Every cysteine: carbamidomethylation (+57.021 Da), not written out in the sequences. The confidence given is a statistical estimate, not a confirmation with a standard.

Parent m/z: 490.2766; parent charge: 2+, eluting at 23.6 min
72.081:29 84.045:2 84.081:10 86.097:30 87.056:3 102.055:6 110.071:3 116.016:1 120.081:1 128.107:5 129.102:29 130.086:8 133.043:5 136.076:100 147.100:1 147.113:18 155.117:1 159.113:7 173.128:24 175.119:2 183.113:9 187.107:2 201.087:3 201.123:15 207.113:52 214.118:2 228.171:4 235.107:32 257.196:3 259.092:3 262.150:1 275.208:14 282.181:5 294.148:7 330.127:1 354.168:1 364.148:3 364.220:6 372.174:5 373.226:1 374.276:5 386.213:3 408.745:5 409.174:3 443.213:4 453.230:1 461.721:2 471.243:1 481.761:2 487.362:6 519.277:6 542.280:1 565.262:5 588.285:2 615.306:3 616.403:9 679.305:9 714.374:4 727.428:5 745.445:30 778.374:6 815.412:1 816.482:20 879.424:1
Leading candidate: YAEELVKK
Estimated probability: 99%
Alternatives: none found
Mods: none
Calculated monoisotopic mass: 978.5386 Da
Intensity explained: 76%
Cleavages seen: 7 of 7
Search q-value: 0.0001
Marked peaks:
| m/z | ion |
|---|---|
| 72.081 | immonium V |
| 84.045 | immonium E-H2O |
| 84.081 | immonium K-NH3 |
| 86.097 | immonium L/I |
| 102.055 | immonium E |
| 129.102 | y1-H2O |
| 130.086 | y1-NH3 |
| 136.076 | immonium Y |
| 147.113 | y1 |
| 201.087 | internal AE |
| 207.113 | a2 |
| 228.171 | internal VK |
| 235.107 | b2 |
| 257.196 | y2-H2O |
| 259.092 | internal EE |
| 275.208 | y2 |
| 330.127 | internal AEE |
| 354.168 | internal EEL-H2O |
| 364.148 | b3 |
| 364.220 | y6-H2O^2+ |
| 372.174 | internal EEL |
| 373.226 | y6^2+ |
| 374.276 | y3 |
| 408.745 | y7^2+ |
| 443.213 | internal AEEL |
| 471.243 | internal EELV |
| 481.761 | precursor-NH3^2+ |
| 487.362 | y4 |
| 616.403 | y5 |
| 727.428 | y6-H2O |
| 745.445 | y6 |
| 816.482 | y7 |

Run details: Enzyme used for proteolysis: trypsin.